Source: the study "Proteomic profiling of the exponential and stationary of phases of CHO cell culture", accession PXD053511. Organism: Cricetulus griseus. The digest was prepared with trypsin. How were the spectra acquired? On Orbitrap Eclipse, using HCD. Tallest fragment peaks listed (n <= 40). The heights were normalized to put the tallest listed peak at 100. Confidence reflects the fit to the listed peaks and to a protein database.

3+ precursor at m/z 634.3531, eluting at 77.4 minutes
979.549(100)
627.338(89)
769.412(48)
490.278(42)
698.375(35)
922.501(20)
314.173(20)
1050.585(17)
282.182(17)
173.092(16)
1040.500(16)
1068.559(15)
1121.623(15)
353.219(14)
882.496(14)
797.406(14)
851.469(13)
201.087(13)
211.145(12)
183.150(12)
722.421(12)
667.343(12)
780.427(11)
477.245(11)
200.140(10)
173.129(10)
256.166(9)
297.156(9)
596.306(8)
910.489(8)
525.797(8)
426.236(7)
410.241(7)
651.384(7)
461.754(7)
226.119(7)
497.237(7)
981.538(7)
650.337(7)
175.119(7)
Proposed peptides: no peptide assigned